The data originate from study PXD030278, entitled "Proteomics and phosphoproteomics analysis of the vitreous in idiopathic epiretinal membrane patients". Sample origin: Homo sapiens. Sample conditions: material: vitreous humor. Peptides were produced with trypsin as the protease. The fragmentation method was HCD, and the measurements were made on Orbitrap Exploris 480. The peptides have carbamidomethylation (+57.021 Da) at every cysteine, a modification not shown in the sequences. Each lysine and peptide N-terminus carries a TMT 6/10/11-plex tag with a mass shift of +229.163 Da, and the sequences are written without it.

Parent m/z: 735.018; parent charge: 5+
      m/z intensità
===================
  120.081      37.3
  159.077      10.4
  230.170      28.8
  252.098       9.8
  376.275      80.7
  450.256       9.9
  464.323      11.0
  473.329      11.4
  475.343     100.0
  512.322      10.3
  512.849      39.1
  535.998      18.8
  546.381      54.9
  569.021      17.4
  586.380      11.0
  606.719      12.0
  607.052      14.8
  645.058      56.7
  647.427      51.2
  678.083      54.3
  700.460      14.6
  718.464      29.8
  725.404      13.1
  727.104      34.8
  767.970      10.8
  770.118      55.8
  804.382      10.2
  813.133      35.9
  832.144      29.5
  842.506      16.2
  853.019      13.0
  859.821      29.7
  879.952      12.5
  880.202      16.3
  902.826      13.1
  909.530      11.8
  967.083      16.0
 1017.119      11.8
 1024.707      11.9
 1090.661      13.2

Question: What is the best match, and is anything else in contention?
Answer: NLAVSQVVHKAVLDVFEEGTEASAATAVK 0.99

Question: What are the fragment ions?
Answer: {"120.081": "immonium F", "159.077": "internal GT", "230.170": "intact tag", "376.275": "y1", "475.343": "y2", "512.322": "b10^3", "535.998": "b11^3", "546.381": "y3", "569.021": "b12^3", "606.719": "b13^3", "607.052": "b13^3+i", "645.058": "b14^3", "647.427": "y4", "678.083": "b15^3", "700.460": "y5-H2O", "718.464": "y5", "727.104": "b16^3", "767.970": "b10^2", "770.118": "b17^3", "813.133": "b18^3", "832.144": "b19^3", "967.083": "b14^2"}

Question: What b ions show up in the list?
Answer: b10, b11, b12, b13, b14, b15, b16, b17, b18 and b19.